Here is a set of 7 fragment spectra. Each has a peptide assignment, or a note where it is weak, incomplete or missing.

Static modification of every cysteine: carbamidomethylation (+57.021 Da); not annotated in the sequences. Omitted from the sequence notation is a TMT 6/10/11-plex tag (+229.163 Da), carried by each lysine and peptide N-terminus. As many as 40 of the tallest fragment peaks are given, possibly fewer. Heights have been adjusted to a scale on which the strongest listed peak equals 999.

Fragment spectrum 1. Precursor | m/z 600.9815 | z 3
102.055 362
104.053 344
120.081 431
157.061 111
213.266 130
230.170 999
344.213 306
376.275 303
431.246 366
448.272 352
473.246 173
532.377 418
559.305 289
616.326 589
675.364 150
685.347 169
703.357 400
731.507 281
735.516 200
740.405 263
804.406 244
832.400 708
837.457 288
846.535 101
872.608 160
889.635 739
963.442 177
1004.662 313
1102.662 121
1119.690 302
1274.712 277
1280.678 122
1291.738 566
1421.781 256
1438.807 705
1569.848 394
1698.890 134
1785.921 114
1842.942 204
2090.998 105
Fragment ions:
473.246	y5
740.405	y8
837.457	y9
102.055	imm E
230.170	tag ion
Rank 1: TQTESSTPPGIPGGSR - 60%; anything else - 40%

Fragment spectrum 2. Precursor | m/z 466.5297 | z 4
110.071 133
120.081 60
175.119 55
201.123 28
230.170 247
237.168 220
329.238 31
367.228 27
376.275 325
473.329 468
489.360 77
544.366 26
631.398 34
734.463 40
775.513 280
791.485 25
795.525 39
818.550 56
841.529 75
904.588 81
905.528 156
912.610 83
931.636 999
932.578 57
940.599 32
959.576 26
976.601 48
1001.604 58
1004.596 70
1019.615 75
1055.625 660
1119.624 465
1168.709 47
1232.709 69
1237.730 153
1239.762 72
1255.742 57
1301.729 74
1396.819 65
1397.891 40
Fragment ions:
376.275	y1
473.329	y2
237.168	y2++
544.366	y3
631.398	y4
734.463	b2
791.485	b3
905.528	b4
1004.596	b5
1119.624	b6
1232.709	b7
841.529	b4-CH4SO
940.599	b5-CH4SO
1055.625	b6-CH4SO
1168.709	b7-CH4SO
1255.742	b8-CH4SO
1301.729	b8-H2O
976.601	a5
230.170	tag ion
Rank 1: M[+15.9949]KGNVDISAPK - 99%

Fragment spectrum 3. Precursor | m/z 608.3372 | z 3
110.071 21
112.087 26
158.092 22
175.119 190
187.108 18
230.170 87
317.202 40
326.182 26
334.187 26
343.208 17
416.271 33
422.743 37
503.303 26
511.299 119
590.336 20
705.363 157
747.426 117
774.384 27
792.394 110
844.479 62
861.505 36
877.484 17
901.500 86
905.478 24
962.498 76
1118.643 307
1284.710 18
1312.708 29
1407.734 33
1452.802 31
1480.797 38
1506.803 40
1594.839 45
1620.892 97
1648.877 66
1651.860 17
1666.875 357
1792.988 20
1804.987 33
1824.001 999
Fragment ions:
175.119	y1
343.208	y3
511.299	y5
861.505	y8
1118.643	y11
1407.734	y14
1506.803	y15
317.202	b1
416.271	b2
503.303	b3
590.336	b4
705.363	b5
792.394	b6
905.478	b7
962.498	b8
1312.708	b11
1480.797	b13
1648.877	b15
158.092	y1-NH3
326.182	y3-NH3
747.426	y7-NH3
844.479	y8-NH3
422.743	y8-NH3++
901.500	y9-NH3
774.384	b6-H2O
877.484	a7
1284.710	a11
1452.802	a13
1620.892	a15
187.108	int(VS)
112.087	imm R-NH3
230.170	tag ion
Rank 1: SVSSDSLGPPRPAPAR - 99%

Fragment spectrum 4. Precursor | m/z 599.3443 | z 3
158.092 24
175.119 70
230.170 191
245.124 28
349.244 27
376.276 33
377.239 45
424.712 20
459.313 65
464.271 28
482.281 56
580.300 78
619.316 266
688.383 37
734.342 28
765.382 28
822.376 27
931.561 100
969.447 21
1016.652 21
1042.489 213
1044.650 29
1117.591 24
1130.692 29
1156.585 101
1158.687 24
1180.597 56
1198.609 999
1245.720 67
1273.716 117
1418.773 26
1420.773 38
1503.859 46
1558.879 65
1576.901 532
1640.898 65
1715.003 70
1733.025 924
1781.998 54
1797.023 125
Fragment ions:
376.276	y1
931.561	b4
1044.650	b5
1158.687	b6
1273.716	b7
459.313	y2-CH4SO
688.383	y4-CH4SO
1016.652	a5
1130.692	a6
1245.720	a7
230.170	tag ion
Rank 1: SQKEINDM[+15.9949]K - 90%

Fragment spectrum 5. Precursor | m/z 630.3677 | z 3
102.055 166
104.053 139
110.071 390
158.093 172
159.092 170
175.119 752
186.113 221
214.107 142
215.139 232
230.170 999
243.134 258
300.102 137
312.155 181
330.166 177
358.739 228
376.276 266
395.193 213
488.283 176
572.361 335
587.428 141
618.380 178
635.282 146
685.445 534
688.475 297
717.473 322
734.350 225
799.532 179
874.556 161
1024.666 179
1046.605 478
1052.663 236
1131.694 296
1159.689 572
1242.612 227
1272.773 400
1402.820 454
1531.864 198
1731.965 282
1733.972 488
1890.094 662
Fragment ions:
175.119	y1
488.283	y4
587.428	b1
358.739	b2++
1046.605	b5
1159.689	b6
1272.773	b7
158.093	y1-NH3
688.475	a2
874.556	a3
1131.694	a6
102.055	imm E
159.092	imm W
230.170	tag ion
Rank 1: KEWSGLLEELAR - 99%

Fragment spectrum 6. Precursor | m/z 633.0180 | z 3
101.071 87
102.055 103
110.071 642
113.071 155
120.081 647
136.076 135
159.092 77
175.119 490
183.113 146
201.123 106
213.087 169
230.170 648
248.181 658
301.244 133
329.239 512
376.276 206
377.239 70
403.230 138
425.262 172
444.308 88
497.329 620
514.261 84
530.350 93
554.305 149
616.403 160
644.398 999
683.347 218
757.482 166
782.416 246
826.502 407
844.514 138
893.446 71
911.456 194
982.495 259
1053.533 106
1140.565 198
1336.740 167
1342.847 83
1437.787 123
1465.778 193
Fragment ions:
175.119	y1
425.262	y3
554.305	y4
683.347	y5
782.416	y6
911.456	y7
982.495	y8
1053.533	y9
1140.565	y10
329.239	b1
497.329	b3
644.398	b4
757.482	b5
844.514	b6
893.446	y7-H2O
826.502	b6-H2O
301.244	a1
616.403	a4
183.113	int(LS-H2O)
201.123	int(LS)
102.055	imm E
110.071	imm H
120.081	imm F
230.170	tag ion
Rank 1: VPAFLSAAEVEEHLR - 99%

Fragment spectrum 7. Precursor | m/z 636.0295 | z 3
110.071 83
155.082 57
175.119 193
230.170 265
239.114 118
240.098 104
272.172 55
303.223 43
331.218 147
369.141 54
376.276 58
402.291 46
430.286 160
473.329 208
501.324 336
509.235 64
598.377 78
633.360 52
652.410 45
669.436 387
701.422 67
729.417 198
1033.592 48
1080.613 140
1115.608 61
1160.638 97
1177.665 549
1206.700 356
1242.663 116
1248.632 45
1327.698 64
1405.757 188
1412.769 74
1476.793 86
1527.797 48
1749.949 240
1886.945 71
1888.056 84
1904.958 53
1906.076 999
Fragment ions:
175.119	y1
669.436	y3
1080.613	y7
1177.665	y8
1405.757	y10
1476.793	y11
331.218	b1
430.286	b2
501.324	b3
598.377	b4
729.417	b5
652.410	y3-NH3
1160.638	y8-NH3
303.223	a1
402.291	a2
473.329	a3
701.422	a5
1906.076	prec
509.235	int(PPAQD)
110.071	imm H
230.170	tag ion
Rank 1: TVAPMPPAQDHKR - 99%

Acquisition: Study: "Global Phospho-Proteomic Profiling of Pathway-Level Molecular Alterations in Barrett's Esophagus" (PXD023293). Taxonomy: Homo sapiens. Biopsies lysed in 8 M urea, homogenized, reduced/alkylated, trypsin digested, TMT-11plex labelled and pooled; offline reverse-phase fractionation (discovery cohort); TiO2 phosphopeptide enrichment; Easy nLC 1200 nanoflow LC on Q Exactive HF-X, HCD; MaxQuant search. Protease: trypsin. Spectrometer: Q Exactive HF-X. Fragment peaks have been charge-reduced to 1+ wherever their charge could be determined.